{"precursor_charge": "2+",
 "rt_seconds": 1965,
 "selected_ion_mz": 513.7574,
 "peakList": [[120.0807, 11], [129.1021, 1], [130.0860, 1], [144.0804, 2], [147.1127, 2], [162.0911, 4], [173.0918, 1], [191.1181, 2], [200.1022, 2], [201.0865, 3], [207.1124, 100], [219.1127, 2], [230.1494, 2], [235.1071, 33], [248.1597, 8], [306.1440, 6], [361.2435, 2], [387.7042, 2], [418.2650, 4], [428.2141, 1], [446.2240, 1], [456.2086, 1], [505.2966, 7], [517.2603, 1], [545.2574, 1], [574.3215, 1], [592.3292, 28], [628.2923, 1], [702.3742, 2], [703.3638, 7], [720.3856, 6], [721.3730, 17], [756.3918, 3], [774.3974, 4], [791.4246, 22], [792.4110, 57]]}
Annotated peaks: y1+ = 147.1127 | y2+ = 248.1597 | y3+ = 361.2435 | y4+ = 418.2650 | y5+ = 505.2966 | y6+ = 592.3292 | y7+ = 721.3730 | y8+ = 792.4110 | b2+ = 235.1071 | b3+ = 306.1440 | y1-H2O+ = 129.1021 | y1-NH3+ = 130.0860 | y2-H2O+ = 230.1494 | y6-H2O+ = 574.3215 | y7-H2O+ = 703.3638 | y8-H2O+ = 774.3974 | y8-H2O++ = 387.7042 | a2+ = 207.1124 | internal AQ(deam)-CO = 173.0918 | internal FA-CO = 191.1181 | internal AQ(deam) = 201.0865 | internal FA = 219.1127 | imm F = 120.0807
Best hit: SFAQ(deam)SSGLTK
Chance of being right: 0.98
Other possibilities: none
Modified residues: deamidation on Q4
Monoisotopic mass: 1025.5029 Da
Precursor error: -2.6 ppm
Matched intensity: 86%

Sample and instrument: The biological source of the sample is Homo sapiens. The protease used was trypsin. Which fragmentation method? HCD.